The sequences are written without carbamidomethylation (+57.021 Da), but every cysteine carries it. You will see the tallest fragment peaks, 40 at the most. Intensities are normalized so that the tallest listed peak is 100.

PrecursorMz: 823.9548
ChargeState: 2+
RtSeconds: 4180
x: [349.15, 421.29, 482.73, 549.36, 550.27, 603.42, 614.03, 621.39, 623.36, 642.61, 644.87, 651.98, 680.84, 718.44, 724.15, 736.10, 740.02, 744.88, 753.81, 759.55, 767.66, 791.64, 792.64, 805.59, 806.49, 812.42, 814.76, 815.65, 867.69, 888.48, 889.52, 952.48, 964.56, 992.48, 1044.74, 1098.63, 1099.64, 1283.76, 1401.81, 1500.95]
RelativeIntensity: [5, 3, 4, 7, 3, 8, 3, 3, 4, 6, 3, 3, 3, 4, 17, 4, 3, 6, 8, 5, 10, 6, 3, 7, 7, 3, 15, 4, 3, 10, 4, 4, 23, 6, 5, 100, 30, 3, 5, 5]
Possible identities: {"ISYGKPIGIDEEVVK": "99%"}
Molecular formula: C75H123N17O24
Theoretical neutral mass: 1645.8927 Da
Mass error: +1.4 ppm
Bond coverage: 10 of 14
From protein: Sirohydrochlorin ferrochelatase (sirB, O34632)
Organism: Bacillus subtilis
Neutral mass: 1645.895 Da
Peak labels: 421.29 b4; 549.36 b5; 550.27 b5 iso1; 603.42 y5; 614.03 y11++; 642.61 y12++; 718.44 y6; 724.15 y13++; 759.55 b7; 767.66 y14++; 814.76 parent-H2O++; 888.48 y8; 889.52 y8 iso1; 1044.74 b10; 1098.63 y10; 1099.64 y10 iso1; 1283.76 y12; 1401.81 b13; 1500.95 b14

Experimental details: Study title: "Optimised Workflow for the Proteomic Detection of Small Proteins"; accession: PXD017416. Species sampled: Bacillus subtilis subsp. subtilis str. 168. The sample: strain: 168 trp+; material: cells; extract: trypsin digest; method: LTQ Orbitrap Elite, CID. Digestion protease: trypsin. The experiment used CID for fragmentation. MS2 resolution: low (0.5 m/z tolerance).